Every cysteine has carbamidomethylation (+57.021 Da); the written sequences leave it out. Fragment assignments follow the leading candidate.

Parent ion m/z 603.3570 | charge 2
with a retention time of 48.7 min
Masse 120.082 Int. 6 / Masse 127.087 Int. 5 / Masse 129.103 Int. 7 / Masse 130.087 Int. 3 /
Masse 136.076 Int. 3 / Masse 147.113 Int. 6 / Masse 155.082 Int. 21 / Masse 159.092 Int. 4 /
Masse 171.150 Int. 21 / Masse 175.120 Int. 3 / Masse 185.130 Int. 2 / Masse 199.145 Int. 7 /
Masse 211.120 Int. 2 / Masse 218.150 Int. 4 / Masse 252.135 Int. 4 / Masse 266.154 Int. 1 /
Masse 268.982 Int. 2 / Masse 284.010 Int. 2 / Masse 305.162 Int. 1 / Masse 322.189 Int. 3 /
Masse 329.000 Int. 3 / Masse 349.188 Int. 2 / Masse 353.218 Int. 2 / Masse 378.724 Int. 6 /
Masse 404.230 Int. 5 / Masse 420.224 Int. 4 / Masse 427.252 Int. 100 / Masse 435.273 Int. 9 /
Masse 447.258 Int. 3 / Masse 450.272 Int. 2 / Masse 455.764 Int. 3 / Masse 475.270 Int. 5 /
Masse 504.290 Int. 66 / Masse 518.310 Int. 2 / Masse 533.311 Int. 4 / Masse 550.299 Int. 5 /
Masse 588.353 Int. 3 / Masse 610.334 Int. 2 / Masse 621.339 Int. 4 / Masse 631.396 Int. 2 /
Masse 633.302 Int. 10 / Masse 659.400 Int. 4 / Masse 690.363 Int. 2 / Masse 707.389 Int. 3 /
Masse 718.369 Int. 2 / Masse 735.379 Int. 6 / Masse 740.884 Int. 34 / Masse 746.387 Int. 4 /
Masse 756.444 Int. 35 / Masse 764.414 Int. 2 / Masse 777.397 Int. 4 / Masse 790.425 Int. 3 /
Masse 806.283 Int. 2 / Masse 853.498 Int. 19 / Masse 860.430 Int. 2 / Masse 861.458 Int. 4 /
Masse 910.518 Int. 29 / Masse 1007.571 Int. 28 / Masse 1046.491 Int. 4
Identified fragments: 147.113: y1 +K; 218.150: y2 +A; 404.230: y3 +W; 475.270: y4 +A; 588.353: y5 +L; 756.444: y7 +PA; 378.724: y7^2; 853.498: y8 +P; 427.252: y8^2; 910.518: y9 +G; 455.764: y9^2; 1007.571: y10 +P; 504.290: y10^2; 199.145: b2 +VV; 353.218: b4 +PG; 450.272: b5 +P; 129.103: y1-H2O; 130.087: y1-NH3; 171.150: a2; 127.087: internal PG-CO; 155.082: internal PG; 185.130: internal AL; 252.135: internal PGP; 349.188: internal PGPP; 420.224: internal PGPPA; 533.311: internal PGPPAL; 610.334: internal PALAWA; 159.092: immonium W
Ranked matches:
- VVPGPPALAWAK - secure, 99%
Mods: none; Calculated monoisotopic mass: 1204.6968 Da; Bond coverage: 9 of 11; Source protein: Serine/threonine-protein kinase H2 (PSKH2, Q96QS6); Location: 9-20; Organism: Homo sapiens; Order not fixed by the main ion series: P6-A7

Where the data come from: Source organism: Homo sapiens. Digestion protease: trypsin. The fragments were produced by HCD.